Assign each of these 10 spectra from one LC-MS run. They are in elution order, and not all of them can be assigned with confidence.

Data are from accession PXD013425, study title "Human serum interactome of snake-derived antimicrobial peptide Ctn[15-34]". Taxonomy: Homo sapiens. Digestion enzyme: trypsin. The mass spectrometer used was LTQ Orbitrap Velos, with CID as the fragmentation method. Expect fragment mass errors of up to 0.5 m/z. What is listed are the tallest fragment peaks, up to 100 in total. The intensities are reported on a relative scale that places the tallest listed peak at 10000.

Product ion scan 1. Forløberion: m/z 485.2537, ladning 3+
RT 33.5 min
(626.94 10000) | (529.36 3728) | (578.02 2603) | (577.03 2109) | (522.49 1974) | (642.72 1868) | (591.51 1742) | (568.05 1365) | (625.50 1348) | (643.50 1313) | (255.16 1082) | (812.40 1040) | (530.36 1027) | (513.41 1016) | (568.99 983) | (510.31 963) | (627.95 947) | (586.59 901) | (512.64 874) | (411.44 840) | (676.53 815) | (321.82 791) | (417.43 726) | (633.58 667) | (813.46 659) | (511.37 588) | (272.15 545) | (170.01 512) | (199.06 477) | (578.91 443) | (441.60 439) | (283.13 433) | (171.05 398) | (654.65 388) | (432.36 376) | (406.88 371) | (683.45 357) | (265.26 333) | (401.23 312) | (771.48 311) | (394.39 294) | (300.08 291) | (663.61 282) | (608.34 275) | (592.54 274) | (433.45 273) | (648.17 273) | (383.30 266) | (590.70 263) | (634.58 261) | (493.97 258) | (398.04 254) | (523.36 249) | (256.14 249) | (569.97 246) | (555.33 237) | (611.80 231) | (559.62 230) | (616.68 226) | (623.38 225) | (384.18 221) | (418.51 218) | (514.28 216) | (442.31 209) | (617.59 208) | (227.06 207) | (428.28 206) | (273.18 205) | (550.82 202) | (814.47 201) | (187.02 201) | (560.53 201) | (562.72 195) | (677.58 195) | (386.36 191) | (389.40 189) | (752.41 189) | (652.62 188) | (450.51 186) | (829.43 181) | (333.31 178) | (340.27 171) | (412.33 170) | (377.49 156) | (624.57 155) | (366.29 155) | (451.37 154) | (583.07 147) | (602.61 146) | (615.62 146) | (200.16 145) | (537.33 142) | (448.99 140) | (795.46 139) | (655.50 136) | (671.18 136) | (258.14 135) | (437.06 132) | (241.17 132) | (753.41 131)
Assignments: 432.36 y3 | 529.36 y4 | 642.72 y5 | 771.48 y6 | 522.49 y9(2+) | 578.02 y10(2+) | 411.44 b3 | 555.33 b5 | 683.45 b6 | 812.40 b7 | 513.41 y9-18(2+) | 383.30 a3 | 625.50 y5-17 or y11-18(2+) | 412.33 b3 iso1 | 530.36 y4 iso1 | 813.46 b7 iso1
Sequence: WLQ[Ammonia-loss]GSQELPREK (prob. 0.65) / WLQGSQ[Ammonia-loss]ELPREK (prob. 0.05)
Localization is not certain.

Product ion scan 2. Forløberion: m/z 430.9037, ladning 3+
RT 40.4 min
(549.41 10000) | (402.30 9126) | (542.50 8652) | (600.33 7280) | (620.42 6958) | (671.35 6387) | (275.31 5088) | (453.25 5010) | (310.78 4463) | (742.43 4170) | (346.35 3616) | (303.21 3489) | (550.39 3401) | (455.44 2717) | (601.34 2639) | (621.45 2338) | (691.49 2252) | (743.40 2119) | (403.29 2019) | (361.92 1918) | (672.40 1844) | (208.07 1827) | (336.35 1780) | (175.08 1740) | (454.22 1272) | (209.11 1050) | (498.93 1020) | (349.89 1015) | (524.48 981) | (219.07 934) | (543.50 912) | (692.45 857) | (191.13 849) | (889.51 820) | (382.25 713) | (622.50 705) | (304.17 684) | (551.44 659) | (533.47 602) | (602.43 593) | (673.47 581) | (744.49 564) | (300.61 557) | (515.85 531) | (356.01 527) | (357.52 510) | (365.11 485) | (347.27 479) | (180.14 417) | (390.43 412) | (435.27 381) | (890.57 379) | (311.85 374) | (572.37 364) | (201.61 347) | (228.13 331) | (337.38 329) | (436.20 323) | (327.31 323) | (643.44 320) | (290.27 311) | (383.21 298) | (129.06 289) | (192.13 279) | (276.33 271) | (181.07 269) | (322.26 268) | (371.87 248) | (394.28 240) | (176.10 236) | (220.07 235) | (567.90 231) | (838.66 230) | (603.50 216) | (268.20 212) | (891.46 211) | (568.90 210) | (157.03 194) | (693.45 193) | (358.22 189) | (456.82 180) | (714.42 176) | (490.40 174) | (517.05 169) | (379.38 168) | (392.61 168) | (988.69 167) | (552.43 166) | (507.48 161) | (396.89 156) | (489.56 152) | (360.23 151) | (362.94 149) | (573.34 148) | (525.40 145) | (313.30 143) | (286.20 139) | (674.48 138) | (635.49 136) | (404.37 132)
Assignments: 175.08 y1 | 303.21 y2 | 402.30 y3 | 549.41 y4 | 275.31 y4(2+) | 620.42 y5 | 310.78 y5(2+) | 691.49 y6 | 346.35 y6(2+) | 838.66 y7 | 455.44 y8(2+) | 533.47 y10(2+) | 382.25 b4 | 453.25 b5 | 600.33 b6 | 671.35 b7 | 336.35 b7(2+) | 742.43 b8 | 371.87 b8(2+) | 889.51 b9 | 524.48 y10-18(2+) | 208.07 b2-18 | 435.27 b5-18 | 403.29 y3 iso1 | 454.22 b5 iso1 | 550.39 y4 iso1 | 601.34 b6 iso1 | 621.45 y5 iso1 | 672.40 b7 iso1 | 692.45 y6 iso1 | 743.40 b8 iso1 | 890.57 b9 iso1
Sequence: QPSS[Dehydrated]AFAAFVKR (prob. 0.50) / QPS[Dehydrated]SAFAAFVKR (prob. 0.35)
Localization is not certain.

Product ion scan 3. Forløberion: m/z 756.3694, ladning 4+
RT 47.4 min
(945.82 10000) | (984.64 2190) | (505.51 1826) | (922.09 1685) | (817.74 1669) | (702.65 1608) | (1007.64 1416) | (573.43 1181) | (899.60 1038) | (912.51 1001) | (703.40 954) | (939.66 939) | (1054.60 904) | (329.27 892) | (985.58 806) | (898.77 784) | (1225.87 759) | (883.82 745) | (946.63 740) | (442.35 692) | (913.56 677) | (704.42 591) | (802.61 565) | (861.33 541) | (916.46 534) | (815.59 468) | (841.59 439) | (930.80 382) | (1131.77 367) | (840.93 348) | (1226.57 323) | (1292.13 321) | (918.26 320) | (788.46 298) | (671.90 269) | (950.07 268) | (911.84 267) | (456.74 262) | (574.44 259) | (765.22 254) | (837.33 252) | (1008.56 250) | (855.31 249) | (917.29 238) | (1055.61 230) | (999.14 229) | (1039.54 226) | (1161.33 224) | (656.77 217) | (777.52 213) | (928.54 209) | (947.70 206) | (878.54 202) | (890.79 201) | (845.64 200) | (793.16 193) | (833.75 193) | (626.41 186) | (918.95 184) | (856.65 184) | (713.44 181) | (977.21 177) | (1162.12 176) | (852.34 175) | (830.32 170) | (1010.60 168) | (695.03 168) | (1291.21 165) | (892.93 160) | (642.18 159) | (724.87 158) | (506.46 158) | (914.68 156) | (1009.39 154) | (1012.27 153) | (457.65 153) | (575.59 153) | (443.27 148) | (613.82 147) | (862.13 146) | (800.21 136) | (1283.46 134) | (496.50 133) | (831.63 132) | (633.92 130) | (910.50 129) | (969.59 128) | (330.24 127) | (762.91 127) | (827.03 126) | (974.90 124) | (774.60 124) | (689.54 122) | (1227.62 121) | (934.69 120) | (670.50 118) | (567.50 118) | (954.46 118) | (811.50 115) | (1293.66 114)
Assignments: 329.27 y3 | 442.35 y4 | 573.43 y5 | 815.59 y7 | 912.51 y8 | 505.51 y9(2+) | 922.09 y25(3+) | 945.82 y26(3+) | 788.46 b8 | 916.46 b9 | 671.90 b13(2+) | 950.07 b18(2+) | 1007.64 b19(2+) | 1161.33 b22(2+) | 1225.87 b23(2+) | 817.74 b23(3+) | 939.66 y26-18(3+) | 443.27 y4 iso1 | 574.44 y5 iso1 | 913.56 y8 iso1 | 917.29 b9 iso1
Sequence: GMADQDGLKPTIDKPSEDS[Formyl]PPLEMLGPR (prob. 0.45) / GMADQDGLKPTIDKPS[Formyl]EDSPPLEMLGPR (prob. 0.30) / GMADQDGLKPTIDK[Formyl]PSEDSPPLEMLGPR (prob. 0.10)
Localization is not certain.

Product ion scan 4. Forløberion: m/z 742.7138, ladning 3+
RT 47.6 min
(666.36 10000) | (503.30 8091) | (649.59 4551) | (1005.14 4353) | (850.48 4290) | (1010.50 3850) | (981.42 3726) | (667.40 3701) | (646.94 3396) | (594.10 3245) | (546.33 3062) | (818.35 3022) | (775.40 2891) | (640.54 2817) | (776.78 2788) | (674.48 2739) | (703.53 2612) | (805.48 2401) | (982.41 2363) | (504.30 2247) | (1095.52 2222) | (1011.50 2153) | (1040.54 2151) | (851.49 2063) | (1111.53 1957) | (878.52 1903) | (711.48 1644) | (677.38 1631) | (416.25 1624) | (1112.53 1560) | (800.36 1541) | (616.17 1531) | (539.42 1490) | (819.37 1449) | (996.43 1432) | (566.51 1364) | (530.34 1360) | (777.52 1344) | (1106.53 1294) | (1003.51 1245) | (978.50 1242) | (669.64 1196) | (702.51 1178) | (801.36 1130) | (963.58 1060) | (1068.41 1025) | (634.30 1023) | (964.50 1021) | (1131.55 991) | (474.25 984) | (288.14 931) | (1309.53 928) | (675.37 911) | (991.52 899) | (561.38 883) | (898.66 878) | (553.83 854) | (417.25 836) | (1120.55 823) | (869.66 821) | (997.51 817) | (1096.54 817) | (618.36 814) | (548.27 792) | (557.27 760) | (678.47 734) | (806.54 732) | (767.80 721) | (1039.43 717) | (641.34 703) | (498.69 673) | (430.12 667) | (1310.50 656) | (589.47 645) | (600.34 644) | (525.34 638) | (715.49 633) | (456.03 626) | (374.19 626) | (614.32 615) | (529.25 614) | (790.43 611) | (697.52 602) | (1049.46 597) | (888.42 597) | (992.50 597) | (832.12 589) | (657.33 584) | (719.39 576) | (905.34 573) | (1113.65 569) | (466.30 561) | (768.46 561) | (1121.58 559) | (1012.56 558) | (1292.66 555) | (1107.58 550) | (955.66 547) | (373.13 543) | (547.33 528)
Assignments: 374.19 y4 | 546.33 y6 | 674.48 y7 | 775.40 y8 | 888.42 y9 | 1003.51 y10 | 1131.55 y11 | 566.51 y11(2+) | 616.17 y12(2+) | 666.36 y13(2+) | 466.30 b5 | 996.43 b10 | 1095.52 b11 | 548.27 b11(2+) | 776.78 b15(2+) | 869.66 b17(2+) | 955.66 b19(2+) | 1005.14 b20(2+) | 1040.54 b21(2+) | 529.25 y6-17 | 634.30 b7-17 | 878.52 b9-17 | 978.50 b10-18 | 539.42 b11-18(2+) | 547.33 y6 iso1 | 675.37 y7 iso1 | 997.51 b10 iso1 | 1096.54 b11 iso1
Sequence: VPVAVQGEDTVQS[Formyl]LTQGDGVAK (prob. 0.90)
Intensity explained: 32%
Bond coverage: 14 of 21
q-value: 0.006

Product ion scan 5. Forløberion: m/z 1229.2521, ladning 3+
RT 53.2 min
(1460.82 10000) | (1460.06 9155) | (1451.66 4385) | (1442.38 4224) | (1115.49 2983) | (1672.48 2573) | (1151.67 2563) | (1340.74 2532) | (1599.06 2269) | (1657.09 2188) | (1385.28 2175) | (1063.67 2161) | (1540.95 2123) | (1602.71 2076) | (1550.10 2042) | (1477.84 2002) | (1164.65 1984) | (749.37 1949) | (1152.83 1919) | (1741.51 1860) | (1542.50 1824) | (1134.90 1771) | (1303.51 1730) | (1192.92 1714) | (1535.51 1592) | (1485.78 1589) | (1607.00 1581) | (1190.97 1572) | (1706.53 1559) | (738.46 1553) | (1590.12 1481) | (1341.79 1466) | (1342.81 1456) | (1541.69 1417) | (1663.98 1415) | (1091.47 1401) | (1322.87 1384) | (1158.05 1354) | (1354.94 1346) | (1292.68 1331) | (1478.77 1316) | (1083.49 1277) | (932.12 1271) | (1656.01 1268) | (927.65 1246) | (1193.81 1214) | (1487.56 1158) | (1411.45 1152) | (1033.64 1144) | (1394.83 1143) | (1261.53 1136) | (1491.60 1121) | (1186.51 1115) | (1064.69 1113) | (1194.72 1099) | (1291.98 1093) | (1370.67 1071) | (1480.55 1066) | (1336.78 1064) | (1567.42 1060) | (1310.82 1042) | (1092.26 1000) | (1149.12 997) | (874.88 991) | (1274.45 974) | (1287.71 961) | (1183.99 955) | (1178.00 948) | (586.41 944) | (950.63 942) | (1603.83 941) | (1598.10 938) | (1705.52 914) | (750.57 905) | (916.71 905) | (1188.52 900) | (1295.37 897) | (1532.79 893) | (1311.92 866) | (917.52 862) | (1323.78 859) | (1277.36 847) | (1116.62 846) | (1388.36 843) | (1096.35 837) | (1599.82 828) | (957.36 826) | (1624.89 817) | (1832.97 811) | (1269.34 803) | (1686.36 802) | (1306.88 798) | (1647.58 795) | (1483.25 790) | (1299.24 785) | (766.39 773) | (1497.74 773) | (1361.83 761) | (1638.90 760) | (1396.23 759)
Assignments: 586.41 y6 | 1063.67 y11 | 1340.74 y13 | 1477.84 y14 | 1624.89 y15 | 927.65 y17(2+) | 1149.12 y21(2+) | 1292.68 y24(2+) | 1460.06 y27(2+) | 1599.06 y29(2+) | 1672.48 y30(2+) | 766.39 b6 | 1188.52 b10 | 1287.71 b11 | 1602.71 b14 | 1385.28 b23(2+) | 1442.38 b25(2+) | 1741.51 b31(2+) | 749.37 b6-17 | 1370.67 b12-18 | 1647.58 b29-18(2+) | 916.71 y10 or b16(2+) | 1451.66 y27-18(2+) or y27-17(2+) | 1485.78 b26(2+) or b13-18 | 750.57 b6-17 iso1 | 1064.69 y11 iso1 | 1341.79 y13 iso1 | 1478.77 y14 iso1 | 1603.83 b14 iso1
Sequence: NVQFNYPHTSVTDVTQN[Deamidated]NFHNYFGGSEIVVAGK picked at isotope +1 (prob. 0.45) / NVQFNYPHTSVTDVTQNN[Deamidated]FHNYFGGSEIVVAGK picked at isotope +1 (prob. 0.45)

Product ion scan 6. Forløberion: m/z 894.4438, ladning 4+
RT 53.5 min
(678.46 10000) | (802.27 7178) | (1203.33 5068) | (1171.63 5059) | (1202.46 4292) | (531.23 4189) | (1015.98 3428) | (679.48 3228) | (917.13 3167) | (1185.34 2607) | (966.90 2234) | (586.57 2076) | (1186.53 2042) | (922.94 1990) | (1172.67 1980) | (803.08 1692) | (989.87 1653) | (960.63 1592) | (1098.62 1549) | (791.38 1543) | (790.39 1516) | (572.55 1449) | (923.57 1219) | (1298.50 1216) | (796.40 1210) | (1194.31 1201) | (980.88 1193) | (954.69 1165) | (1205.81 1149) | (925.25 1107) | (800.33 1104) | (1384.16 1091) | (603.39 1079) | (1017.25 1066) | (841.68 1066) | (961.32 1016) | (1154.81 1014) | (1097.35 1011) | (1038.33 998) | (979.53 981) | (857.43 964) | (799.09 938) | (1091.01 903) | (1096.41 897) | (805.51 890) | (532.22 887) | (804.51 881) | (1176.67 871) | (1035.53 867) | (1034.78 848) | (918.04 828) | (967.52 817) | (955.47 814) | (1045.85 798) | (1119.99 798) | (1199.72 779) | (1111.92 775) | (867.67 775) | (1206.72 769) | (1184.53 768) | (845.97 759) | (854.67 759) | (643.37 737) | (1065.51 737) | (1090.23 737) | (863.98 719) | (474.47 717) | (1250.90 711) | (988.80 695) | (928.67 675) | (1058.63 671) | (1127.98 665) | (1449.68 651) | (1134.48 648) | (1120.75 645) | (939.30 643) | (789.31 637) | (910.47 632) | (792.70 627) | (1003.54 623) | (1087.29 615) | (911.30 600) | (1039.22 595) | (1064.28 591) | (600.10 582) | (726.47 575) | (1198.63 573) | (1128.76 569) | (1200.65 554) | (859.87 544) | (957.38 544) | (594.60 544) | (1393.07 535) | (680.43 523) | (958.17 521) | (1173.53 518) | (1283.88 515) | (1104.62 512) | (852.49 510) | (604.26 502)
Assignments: 474.47 y4 | 531.23 y5 | 678.46 y6 | 791.38 y7 | 979.53 y9 | 1205.81 y11 | 603.39 y11(2+) | 1449.68 y13 | 867.67 y16(2+) | 925.25 y17(2+) | 989.87 y18(2+) | 1202.46 y22(2+) | 802.27 y22(3+) | 1015.98 y28(3+) | 726.47 b6 | 1171.63 b10 | 586.57 b10(2+) | 1298.50 b23(2+) | 1034.78 b28(3+) | 1176.67 b21-18(2+) | 532.22 y5 iso1 | 679.48 y6 iso1 | 1172.67 b10 iso1 | 1206.72 y11 iso1
Sequence: LKC[Carbamidomethyl]QPVDC[Carbamidomethyl]GIPESIEN[Deamidated]GKVEDPESTLFGSVIR (prob. 0.90)
Intensity explained: 43%
Bond coverage: 13 of 31
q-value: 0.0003

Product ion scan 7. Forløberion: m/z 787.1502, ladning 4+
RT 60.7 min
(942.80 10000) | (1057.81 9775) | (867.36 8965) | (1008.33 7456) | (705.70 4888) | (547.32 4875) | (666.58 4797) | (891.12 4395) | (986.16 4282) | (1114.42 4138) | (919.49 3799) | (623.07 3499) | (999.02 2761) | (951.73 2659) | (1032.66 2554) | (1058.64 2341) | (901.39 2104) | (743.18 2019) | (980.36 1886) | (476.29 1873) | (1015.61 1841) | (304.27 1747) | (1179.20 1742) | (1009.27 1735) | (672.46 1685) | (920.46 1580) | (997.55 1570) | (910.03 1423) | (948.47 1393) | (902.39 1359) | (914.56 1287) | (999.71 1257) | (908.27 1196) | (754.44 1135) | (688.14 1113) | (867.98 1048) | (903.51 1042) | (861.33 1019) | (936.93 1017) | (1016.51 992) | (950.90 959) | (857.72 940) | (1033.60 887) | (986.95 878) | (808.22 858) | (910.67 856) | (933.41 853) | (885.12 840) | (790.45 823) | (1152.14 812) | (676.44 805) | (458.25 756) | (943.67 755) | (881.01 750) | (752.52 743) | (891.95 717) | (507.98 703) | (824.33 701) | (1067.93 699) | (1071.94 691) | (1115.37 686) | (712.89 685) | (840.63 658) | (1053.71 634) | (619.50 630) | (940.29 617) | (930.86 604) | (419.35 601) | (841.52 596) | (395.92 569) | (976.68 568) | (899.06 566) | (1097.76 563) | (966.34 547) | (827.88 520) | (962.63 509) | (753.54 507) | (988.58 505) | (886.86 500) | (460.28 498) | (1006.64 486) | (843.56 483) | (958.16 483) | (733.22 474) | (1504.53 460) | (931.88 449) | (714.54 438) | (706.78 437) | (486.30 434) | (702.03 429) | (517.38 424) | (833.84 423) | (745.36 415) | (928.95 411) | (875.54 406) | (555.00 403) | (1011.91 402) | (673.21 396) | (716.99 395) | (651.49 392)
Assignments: 304.27 y2 | 419.35 y3 | 476.29 y4 | 547.32 y5 | 676.44 y6 | 790.45 y7 | 395.92 y7(2+) | 919.49 y8 | 460.28 y8(2+) | 1032.66 y9 | 623.07 y11(2+) | 666.58 y12(2+) | 716.99 y13(2+) | 1053.71 b9 | 702.03 b12(2+) | 752.52 b13(2+) | 857.72 b15(2+) | 908.27 b16(2+) | 951.73 b17(2+) | 1008.33 b18(2+) | 672.46 b18(3+) | 1057.81 b19(2+) | 705.70 b19(3+) | 1114.42 b20(2+) | 743.18 b20(3+) | 867.36 b23(3+) | 891.12 b24(3+) | 910.03 b25(3+) | 948.47 b26(3+) | 458.25 y4-18 | 901.39 y8-18 | 1015.61 y9-17 | 942.80 b17-18(2+) | 920.46 y8 iso1 | 1016.51 y9-17 iso1 | 1033.60 y9 iso1
Sequence: SILQMS[Formyl]LDHHIVTPLTSLVIENEAGDER (prob. 0.40) / S[Formyl]ILQMSLDHHIVTPLTSLVIENEAGDER (prob. 0.30)
Localization is not certain.

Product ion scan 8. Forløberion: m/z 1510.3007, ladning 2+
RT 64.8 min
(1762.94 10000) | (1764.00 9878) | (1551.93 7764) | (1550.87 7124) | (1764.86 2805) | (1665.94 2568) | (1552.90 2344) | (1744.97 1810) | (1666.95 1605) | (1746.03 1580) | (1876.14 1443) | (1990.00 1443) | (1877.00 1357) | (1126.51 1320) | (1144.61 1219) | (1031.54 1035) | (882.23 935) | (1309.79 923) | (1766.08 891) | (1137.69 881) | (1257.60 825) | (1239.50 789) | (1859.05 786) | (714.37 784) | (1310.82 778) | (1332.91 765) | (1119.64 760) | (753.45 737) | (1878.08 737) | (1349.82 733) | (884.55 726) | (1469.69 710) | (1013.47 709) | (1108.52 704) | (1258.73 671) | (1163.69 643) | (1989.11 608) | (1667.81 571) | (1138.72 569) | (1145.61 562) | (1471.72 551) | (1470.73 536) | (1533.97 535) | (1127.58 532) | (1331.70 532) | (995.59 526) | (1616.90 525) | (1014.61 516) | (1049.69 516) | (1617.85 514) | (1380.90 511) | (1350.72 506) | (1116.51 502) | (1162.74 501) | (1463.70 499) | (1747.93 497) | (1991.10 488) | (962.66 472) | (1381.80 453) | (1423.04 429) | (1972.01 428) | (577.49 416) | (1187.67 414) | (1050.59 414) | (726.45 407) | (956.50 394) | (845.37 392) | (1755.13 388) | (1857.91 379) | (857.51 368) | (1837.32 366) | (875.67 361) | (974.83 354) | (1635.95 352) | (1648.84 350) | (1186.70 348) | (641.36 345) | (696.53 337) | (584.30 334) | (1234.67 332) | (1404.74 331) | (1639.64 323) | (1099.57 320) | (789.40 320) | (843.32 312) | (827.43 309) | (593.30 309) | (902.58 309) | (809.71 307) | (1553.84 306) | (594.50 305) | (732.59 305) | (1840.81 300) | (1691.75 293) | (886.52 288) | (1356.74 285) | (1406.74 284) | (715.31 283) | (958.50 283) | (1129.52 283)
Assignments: 577.49 y5 | 875.67 y8 | 962.66 y9 | 1049.69 y10 | 1162.74 y11 | 1309.79 y12 | 1380.90 y13 | 1550.87 y15 | 1665.94 y16 | 1762.94 y17 | 882.23 y17(2+) | 1876.14 y18 | 1989.11 y19 | 789.40 b8 | 902.58 b9 | 1031.54 b10 | 1144.61 b11 | 1257.60 b12 | 1469.69 b14 | 1857.91 b18 | 857.51 y8-18 | 1533.97 y15-17 | 1744.97 y17-18 | 1859.05 y18-17 | 884.55 b9-18 | 1013.47 b10-18 | 1126.51 b11-18 | 1014.61 b10-18 iso1 | 1050.59 y10 iso1 | 1258.73 b12 iso1 | 1310.82 y12 iso1 | 1381.80 y13 iso1 | 1470.73 b14 iso1 | 1551.93 y15 iso1 | 1666.95 y16 iso1 | 1746.03 y17-18 iso1 | 1764.00 y17 iso1 | 1877.00 y18 iso1
Sequence: GIETGSEDLEILPN[Deamidated]GLAFISSGLKYPGIK (prob. 0.98)
Intensity explained: 65%
Bond coverage: 14 of 28
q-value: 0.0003

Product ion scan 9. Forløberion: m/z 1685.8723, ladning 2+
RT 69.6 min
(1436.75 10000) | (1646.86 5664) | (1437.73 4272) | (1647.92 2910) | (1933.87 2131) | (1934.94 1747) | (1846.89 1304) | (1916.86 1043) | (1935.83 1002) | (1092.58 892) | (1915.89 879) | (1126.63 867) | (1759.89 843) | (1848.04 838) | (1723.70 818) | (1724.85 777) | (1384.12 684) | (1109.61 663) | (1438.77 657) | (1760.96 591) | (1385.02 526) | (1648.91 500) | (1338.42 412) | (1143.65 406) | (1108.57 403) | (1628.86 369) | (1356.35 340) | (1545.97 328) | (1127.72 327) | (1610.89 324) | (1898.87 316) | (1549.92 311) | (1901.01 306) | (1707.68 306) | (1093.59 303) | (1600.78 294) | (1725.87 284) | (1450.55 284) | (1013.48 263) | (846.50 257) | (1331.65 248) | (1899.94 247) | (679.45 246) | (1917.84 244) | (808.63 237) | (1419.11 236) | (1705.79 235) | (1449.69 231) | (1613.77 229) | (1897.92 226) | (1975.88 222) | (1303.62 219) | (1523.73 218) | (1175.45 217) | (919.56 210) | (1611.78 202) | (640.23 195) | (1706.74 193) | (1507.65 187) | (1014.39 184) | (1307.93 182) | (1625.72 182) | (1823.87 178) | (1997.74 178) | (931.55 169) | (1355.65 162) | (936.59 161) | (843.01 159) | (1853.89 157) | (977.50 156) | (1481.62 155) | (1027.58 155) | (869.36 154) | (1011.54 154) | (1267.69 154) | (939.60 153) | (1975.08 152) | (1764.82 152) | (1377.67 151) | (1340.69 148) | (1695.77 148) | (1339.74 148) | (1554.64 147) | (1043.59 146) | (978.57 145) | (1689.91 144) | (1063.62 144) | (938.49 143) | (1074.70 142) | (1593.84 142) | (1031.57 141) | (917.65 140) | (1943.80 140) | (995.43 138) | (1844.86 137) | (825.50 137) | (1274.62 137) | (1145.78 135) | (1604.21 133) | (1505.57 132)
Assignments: 1143.65 y11 | 1436.75 y14 | 1549.92 y15 | 1646.86 y16 | 1759.89 y17 | 1846.89 y18 | 1384.12 y27(2+) | 1449.69 y28(2+) | 1338.42 b13 | 1523.73 b15 | 1723.70 b17 | 1933.87 b19 | 1628.86 y16-18 | 1108.57 b11-18 | 1705.79 b17-18 | 1915.89 b19-18 | 1126.63 b11 or y11-17 | 1437.73 y14 iso1 | 1647.92 y16 iso1 | 1724.85 b17 iso1 | 1760.96 y17 iso1 | 1848.04 y18 iso1 | 1934.94 b19 iso1
Sequence: VASVDMGPQQLPDGQSLPIPPVILAELGSDPTK picked at isotope +1 (prob. 0.45) / VASVDMGPQQLPDGQ[Deamidated]SLPIPPVILAELGSDPTK (prob. 0.25)
The extra dalton could be deamidation or an isotope peak.

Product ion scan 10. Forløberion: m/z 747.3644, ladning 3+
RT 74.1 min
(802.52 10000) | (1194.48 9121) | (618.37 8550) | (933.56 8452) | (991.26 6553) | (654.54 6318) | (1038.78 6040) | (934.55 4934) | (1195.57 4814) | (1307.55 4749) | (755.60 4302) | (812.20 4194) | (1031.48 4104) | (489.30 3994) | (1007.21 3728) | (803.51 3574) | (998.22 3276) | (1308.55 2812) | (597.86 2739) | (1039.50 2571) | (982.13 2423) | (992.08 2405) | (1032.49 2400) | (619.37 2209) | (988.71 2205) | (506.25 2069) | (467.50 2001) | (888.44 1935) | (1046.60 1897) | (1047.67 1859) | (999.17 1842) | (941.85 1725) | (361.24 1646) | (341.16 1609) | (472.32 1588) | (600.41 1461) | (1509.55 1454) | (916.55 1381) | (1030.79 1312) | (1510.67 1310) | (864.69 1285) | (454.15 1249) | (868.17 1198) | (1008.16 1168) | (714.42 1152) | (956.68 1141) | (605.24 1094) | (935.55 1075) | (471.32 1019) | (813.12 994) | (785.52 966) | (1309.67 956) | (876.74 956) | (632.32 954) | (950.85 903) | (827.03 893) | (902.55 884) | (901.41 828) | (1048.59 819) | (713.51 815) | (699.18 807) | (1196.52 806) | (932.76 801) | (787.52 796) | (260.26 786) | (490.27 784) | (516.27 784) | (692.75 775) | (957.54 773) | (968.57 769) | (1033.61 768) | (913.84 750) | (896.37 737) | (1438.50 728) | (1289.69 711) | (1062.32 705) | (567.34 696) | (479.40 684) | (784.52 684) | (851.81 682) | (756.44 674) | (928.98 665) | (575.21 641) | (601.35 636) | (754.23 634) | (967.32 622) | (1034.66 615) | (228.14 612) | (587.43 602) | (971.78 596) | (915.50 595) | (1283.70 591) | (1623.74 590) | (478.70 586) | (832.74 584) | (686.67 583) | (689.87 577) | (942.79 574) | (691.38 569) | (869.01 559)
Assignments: 260.26 y2 | 361.24 y3 | 489.30 y4 | 618.37 y5 | 802.52 y7 | 933.56 y8 | 467.50 y8(2+) | 1046.60 y9 | 605.24 y10(2+) | 950.85 y16(2+) | 1007.21 y17(2+) | 228.14 b2 | 341.16 b3 | 787.52 b7 | 902.55 b8 | 1031.48 b9 | 516.27 b9(2+) | 1194.48 b10 | 597.86 b10(2+) | 1307.55 b11 | 654.54 b11(2+) | 1438.50 b12 | 1509.55 b13 | 755.60 b13(2+) | 812.20 b14(2+) | 876.74 b15(2+) | 991.26 b17(2+) | 471.32 y4-18 | 472.32 y4-17 | 600.41 y5-18 | 713.51 y6-18 | 714.42 y6-17 | 784.52 y7-18 | 785.52 y7-17 | 915.50 y8-18 | 916.55 y8-17 | 982.13 b17-18(2+) | 1038.78 b18-18(2+) | 490.27 y4 iso1 | 619.37 y5 iso1 | 803.51 y7 iso1 | 934.55 y8 iso1 | 1032.49 b9 iso1 | 1195.57 b10 iso1 | 1308.55 b11 iso1 | 1510.67 b13 iso1
Sequence: VQLSN[Ammonia-loss]DFDEYIMAIEQTIK (prob. 0.65)